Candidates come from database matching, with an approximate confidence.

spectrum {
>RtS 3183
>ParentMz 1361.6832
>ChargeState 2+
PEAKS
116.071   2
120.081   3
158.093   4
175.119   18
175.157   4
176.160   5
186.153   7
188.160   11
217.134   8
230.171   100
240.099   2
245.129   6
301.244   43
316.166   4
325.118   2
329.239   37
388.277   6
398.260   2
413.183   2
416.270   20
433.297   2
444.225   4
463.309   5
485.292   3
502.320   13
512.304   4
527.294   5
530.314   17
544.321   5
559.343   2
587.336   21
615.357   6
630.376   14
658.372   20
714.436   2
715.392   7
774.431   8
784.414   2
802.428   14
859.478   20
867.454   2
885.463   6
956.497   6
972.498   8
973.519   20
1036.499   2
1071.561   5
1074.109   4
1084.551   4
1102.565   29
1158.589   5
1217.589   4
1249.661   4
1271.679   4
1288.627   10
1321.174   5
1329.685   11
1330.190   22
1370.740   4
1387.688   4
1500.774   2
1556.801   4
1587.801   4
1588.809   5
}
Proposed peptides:
#1 (tmt)-VSNGAGSM(ox)SVSLVADENPFAQGALR	90%
Elemental formula: C112[13C]4H189N32[15N]O40S | Error: -2.8 ppm | Backbone bonds with an ion: 19 of 24 | Protein match: Gelsolin (Gsn, P13020) | Position in protein: 301-325
Interpreted peaks:
- 230.171: intact tag
- 301.244: a1
- 329.239: b1
- 1102.565: y10
- 1330.190: p-CH4SO 2+ iso1
- 587.336: b4
- 859.478: y8
- 658.372: b5
- 973.519: y9
- 416.270: b2
- 175.119: y1
- 530.314: b3
- 802.428: b7
- 630.376: a5
- 502.320: a3
- 1329.685: p-CH4SO 2+
- 1288.627: y12
- 972.498: b9-CH4SO
- 217.134: PF-CO internal
- 774.431: a7
- 715.392: b6
- 245.129: PF internal
- 885.463: b8-CH4SO
- 388.277: a2
- 615.357: y6
- 956.497: y9-NH3
- 1071.561: b10-CH4SO
- 544.321: y5
- 527.294: y5-NH3
- 1588.809: y15 iso1
- 1158.589: b11-CH4SO
- 1370.740: b13-CH4SO
- 512.304: b3-H2O
- 158.093: y1-NH3
- 1387.688: y13
- 1271.679: b12-CH4SO
- 1587.801: y15
- 1217.589: y11
- 444.225: PFAQ internal
- 316.166: PFA internal
- 1084.551: y10-H2O
- 1556.801: b15-CH4SO
- 120.081: imm F
- 784.414: b7-H2O
- 559.343: a4
- 1036.499: b9
- 398.260: b2-H2O
- 1500.774: y14

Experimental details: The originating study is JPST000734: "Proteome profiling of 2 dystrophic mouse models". Sample source (organism): Mus musculus. The sample: strain: C57BL/6 background; material: tibialis anterior muscle; health: mixed: healthy and Duchenne muscular dystrophy models; time: 80 weeks of age; multiplexed genotypes: wild type, mdx, mdx52 (3 mice each); fraction: IEF fraction 44. Digestion was done with trypsin. MS2 spectra: HCD, acquired on Q Exactive.